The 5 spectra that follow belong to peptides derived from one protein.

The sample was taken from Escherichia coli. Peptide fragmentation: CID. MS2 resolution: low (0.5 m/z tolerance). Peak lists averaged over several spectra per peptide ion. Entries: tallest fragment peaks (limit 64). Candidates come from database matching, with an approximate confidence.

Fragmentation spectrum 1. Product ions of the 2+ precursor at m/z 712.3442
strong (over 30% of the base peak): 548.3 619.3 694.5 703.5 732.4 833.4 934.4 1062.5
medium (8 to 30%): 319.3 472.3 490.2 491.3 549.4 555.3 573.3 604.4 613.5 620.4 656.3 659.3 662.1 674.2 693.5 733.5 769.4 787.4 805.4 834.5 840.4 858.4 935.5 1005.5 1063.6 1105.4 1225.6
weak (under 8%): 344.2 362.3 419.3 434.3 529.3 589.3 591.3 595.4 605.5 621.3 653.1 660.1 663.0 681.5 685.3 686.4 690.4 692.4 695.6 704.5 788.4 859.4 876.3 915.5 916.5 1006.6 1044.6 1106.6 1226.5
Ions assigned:
619.3,y7+
548.3,y6+
934.4,y10+
833.4,y9+
1062.5,y12+
732.4,y8+
703.5,prec-H2O++
319.3,y3+
662.1,y14++
620.4,y7+ isotope
787.4,b8-H2O+
935.5,y10+ isotope
858.4,b9-H2O+
604.4,y13-H2O++
1063.6,y12+ isotope
472.3,b5-H2O+
1225.6,y13+
1005.5,y11+
613.5,y13++
491.3,y5+
834.5,y9+ isotope
490.2,b5+
549.4,y6+ isotope
805.4,b8+
1105.4,b12+
733.5,y8+ isotope
573.3,b6-H2O+
362.3,b3+
1226.5,y13+ isotope
591.3,b6+
344.2,b3-H2O+
788.4,b8-H2O+ isotope
859.4,b9-H2O+ isotope
692.4,b7+
1006.6,y11+ isotope
1106.6,b12+ isotope
419.3,b4+
915.5,b10-H2O+
434.3,y4+
1044.6,y12-H2O+
Candidate: TPYGATTIAGGDGSR
Probability correct: 99%

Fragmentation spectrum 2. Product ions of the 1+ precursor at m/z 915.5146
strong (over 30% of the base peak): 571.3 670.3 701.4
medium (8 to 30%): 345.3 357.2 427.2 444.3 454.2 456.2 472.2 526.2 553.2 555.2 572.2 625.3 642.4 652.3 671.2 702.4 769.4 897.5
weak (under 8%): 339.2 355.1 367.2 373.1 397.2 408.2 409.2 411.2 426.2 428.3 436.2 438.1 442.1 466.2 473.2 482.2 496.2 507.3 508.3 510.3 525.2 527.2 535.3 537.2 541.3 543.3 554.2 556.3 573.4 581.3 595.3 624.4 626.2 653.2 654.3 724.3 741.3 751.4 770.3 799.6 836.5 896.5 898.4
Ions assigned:
701.4,y7+
670.3,b7+
571.3,b6+
652.3,b7-H2O+
472.2,b5+
897.5,prec-H2O+
553.2,b6-H2O+
702.4,y7+ isotope
444.3,y4+
769.4,b8+
572.2,b6+ isotope
454.2,b5-H2O+
671.2,b7+ isotope
345.3,y3+
642.4,a7+
653.2,b7-H2O+ isotope
770.3,b8+ isotope
554.2,b6-H2O+ isotope
473.2,b5+ isotope
Candidate: VDGAEVVVK
Probability correct: 99%

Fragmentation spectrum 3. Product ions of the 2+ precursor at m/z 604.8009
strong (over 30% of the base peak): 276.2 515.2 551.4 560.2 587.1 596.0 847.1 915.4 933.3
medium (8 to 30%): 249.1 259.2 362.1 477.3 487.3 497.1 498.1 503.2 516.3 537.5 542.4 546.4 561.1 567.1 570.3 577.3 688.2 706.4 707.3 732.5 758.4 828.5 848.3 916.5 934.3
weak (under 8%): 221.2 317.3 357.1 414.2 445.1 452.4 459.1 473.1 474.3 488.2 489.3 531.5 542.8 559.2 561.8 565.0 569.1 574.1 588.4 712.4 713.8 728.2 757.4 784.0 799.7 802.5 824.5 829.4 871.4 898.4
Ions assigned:
933.3,b9+
847.1,y8+
596.0,prec-H2O++
276.2,y2+
915.4,b9-H2O+
706.4,b6+
249.1,b2+
362.1,b3+
503.2,y5+
477.3,b4+
934.3,b9+ isotope
732.5,y7+
916.5,b9-H2O+ isotope
577.3,a5+
688.2,b6-H2O+
707.3,b6+ isotope
221.2,a2+
459.1,b4-H2O+
802.5,b8-H2O+
Candidate: TFLDQTGGLWA
Probability correct: 99%

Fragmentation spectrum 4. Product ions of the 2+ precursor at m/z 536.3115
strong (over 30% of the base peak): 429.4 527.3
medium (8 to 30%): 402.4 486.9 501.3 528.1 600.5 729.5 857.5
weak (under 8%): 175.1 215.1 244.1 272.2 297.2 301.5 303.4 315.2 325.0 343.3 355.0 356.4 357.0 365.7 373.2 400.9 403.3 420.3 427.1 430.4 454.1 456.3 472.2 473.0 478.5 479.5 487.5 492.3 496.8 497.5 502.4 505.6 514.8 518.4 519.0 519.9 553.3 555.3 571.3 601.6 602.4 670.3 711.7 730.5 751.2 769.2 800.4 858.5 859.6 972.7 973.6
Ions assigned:
429.4,y8++
527.3,prec-H2O++
501.3,y4+
600.5,y5+
486.9,y9++
729.5,y6+
402.4,y3+
857.5,y8+
502.4,y4+ isotope
601.6,y5+ isotope
730.5,y6+ isotope
472.2,b5+
858.5,y8+ isotope
303.4,y2+
670.3,b7+
571.3,b6+
175.1,y1+
400.9,y7++
403.3,y3+ isotope
272.2,b3+
972.7,y9+
973.6,y9+ isotope
Candidate: VDGAEVVVKR
Probability correct: 99%

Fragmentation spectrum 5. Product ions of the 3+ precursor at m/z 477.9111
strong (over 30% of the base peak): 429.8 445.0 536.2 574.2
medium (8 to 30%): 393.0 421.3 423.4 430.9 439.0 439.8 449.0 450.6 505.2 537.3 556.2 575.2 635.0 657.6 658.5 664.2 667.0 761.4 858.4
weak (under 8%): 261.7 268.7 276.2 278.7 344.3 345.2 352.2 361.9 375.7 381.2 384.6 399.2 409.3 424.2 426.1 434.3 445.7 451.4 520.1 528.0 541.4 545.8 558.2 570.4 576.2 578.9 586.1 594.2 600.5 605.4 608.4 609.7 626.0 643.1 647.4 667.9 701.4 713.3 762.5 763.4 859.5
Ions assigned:
429.8,y7++
574.2,b5+
536.2,y4+
858.4,y7+
667.0,y11++
761.4,y6+
556.2,b5-H2O+
537.3,y4+ isotope
664.2,y5+
505.2,b9++
449.0,b8++
575.2,b5+ isotope
859.5,y7+ isotope
381.2,y6++
762.5,y6+ isotope
276.2,y2+
Candidate: VPETM(ox)PPQLFEK
Probability correct: 99%

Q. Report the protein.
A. NAD(P)H dehydrogenase (quinone) (wrbA, P0A8G6).

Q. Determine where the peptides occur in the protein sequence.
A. VDGAEVVVK (29-37), VDGAEVVVKR (29-38), VPETMPPQLFEK (39-50), TFLDQTGGLWA (89-99), TPYGATTIAGGDGSR (158-172).

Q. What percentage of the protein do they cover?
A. Together they cover 48 out of 198 residues (24%).